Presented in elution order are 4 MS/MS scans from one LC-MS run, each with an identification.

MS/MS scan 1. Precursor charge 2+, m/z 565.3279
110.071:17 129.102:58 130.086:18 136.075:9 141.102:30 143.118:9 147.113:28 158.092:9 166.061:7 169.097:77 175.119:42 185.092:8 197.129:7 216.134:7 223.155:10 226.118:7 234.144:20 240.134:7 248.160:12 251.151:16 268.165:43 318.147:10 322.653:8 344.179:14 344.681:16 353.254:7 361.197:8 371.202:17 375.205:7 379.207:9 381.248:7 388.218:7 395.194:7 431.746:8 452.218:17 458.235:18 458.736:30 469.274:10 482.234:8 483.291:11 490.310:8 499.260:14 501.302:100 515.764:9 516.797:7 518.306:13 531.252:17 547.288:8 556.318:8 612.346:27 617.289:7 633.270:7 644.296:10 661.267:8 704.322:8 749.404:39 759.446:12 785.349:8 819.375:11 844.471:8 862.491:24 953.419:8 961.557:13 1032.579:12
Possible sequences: {"PAVLHLQHSK": 0.99}
Elemental formula: C51H84N16O13 | Share of listed intensity explained: 55% | Bond coverage: 9 of 9 | Protein match: Phosphatidylinositol 3,4,5-trisphosphate 5-phosphatase 1 (INPP5D, Q92835) | Organism: Homo sapiens | Measured neutral mass: 1128.641 Da | Order not fixed by the main ion series: none
Fragment matches: 110.071: H immonium, 129.102: y1-H2O, 130.086: y1-NH3, 141.102: a2, 147.113: y1, 169.097: b2, 216.134: y2-H2O, 223.155: internal LH-CO, 234.144: y2, 251.151: internal LH, 268.165: b3, 353.254: a4, 371.202: y3, 375.205: y6++, 379.207: internal HLQ, 381.248: b4, 431.746: y7++, 482.234: y4-NH3, 490.310: a5, 499.260: y4, 516.797: y9++, 518.306: b5, 556.318: prec-H2O++, 612.346: y5, 749.404: y6, 759.446: b7, 844.471: y7-H2O, 862.491: y7, 961.557: y8, 1032.579: y9

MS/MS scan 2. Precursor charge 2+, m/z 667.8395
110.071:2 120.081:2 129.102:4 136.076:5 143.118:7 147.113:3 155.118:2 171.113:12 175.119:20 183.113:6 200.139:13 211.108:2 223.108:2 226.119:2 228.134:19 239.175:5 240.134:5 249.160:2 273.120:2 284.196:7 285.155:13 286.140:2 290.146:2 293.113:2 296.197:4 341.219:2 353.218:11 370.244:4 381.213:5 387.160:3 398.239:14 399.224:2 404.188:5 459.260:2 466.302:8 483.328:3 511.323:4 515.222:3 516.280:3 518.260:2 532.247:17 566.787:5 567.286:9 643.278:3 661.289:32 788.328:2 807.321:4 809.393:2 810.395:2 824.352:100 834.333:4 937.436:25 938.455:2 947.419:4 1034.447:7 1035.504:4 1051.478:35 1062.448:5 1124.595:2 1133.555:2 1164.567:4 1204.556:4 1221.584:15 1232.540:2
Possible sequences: {"LGLNIYEQNDR": 0.99}
Elemental formula: C57H91N17O20 | Share of listed intensity explained: 78% | Bond coverage: 10 of 10 | Protein match: Moesin (MSN, P26038) | Organism: Homo sapiens | Measured neutral mass: 1333.664 Da | Order not fixed by the main ion series: none
Fragment matches: 136.076: Y immonium, 143.118: a2, 171.113: b2, 175.119: y1, 200.139: internal LN-CO, 228.134: internal LN, 273.120: y2-NH3, 284.196: b3, 285.155: internal GLN, 290.146: y2, 293.113: internal YE, 341.219: internal LNI, 370.244: a4, 381.213: b4-NH3, 387.160: y3-NH3, 398.239: b4, 404.188: y3, 483.328: a5, 511.323: b5, 515.222: y4-NH3, 532.247: y4, 643.278: y5-H2O, 661.289: y5, 807.321: y6-NH3, 824.352: y6, 937.436: y7, 1034.447: y8-NH3, 1051.478: y8, 1164.567: y9, 1204.556: y10-NH3, 1221.584: y10

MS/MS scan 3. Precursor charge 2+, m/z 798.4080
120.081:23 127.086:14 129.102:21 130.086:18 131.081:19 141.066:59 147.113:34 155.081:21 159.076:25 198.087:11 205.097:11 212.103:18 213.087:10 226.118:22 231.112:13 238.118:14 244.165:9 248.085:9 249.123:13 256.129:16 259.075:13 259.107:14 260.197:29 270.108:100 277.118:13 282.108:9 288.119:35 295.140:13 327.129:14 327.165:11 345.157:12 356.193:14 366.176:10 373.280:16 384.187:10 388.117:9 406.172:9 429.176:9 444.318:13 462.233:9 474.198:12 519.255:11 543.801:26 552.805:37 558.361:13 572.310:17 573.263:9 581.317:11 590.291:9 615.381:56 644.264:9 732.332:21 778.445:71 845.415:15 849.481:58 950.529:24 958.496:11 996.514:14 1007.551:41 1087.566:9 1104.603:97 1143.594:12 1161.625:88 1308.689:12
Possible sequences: {"GTEFGPGTAYGNALIK": 0.99}
Elemental formula: C72H110N18O23 | Share of listed intensity explained: 79% | Bond coverage: 14 of 15 | Protein match: Endophilin-B1 (SH3GLB1, Q9Y371) | Organism: Homo sapiens | Measured neutral mass: 1594.801 Da | Order not fixed by the main ion series: G1-T2
Fragment matches: 120.081: F immonium, 127.086: internal GP-CO, 129.102: y1-H2O, 130.086: y1-NH3, 131.081: a2, 141.066: b2-H2O, 147.113: y1, 155.081: internal GP, 159.076: b2, 205.097: internal FG, 212.103: internal GPG, 238.118: internal PGT-H2O, 249.123: internal EF-CO, 256.129: internal PGT, 259.107: internal EF-H2O, 260.197: y2, 270.108: b3-H2O, 277.118: internal EF, 288.119: b3, 327.165: internal PGTA, 356.193: internal GNAL, 373.280: y3, 406.172: internal AYGN, 444.318: y4, 474.198: b5-H2O, 543.801: y11-H2O++, 552.805: y11++, 558.361: y5, 572.310: y12-H2O++, 581.317: y12++, 615.381: y6, 778.445: y7, 849.481: y8, 950.529: y9, 1007.551: y10, 1104.603: y11, 1161.625: y12, 1308.689: y13

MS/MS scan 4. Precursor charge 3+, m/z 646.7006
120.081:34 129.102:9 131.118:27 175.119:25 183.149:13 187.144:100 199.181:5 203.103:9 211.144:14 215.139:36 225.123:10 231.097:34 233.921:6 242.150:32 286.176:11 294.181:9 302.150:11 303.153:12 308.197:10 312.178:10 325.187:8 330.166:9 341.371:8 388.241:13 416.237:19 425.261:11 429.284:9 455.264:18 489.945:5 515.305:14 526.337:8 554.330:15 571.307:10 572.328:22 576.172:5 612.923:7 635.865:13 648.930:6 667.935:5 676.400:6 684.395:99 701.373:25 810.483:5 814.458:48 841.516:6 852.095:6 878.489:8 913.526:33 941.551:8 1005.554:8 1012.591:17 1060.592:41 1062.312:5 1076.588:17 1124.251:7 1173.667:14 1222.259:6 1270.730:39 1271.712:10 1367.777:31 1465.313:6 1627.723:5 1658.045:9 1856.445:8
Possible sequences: {"IQTEVPPLFVIEFLHR": 0.99}
Elemental formula: C93H144N22O23 | Share of listed intensity explained: 59% | Bond coverage: 12 of 15 | Measured neutral mass: 1937.080 Da | Order not fixed by the main ion series: I1-Q2, T3-V5
Fragment matches: 120.081: F immonium, 175.119: y1, 183.149: internal PL-CO, 203.103: internal TE-CO, 211.144: internal PL, 225.123: b2-NH3, 231.097: internal TE, 242.150: b2, 294.181: internal VPP, 308.197: internal PPL, 312.178: y2, 325.187: b3-H2O, 330.166: internal TEV, 425.261: y3, 455.264: internal PPLF, 554.330: internal PPLFV, 571.307: b5, 572.328: y4, 635.865: y10++, 684.395: y11++, 701.373: y5, 814.458: y6, 878.489: b8, 913.526: y7, 1060.592: y8, 1173.667: y9, 1270.730: y10, 1367.777: y11

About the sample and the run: The sample analysed here came from Homo sapiens. Fragmentation | HCD.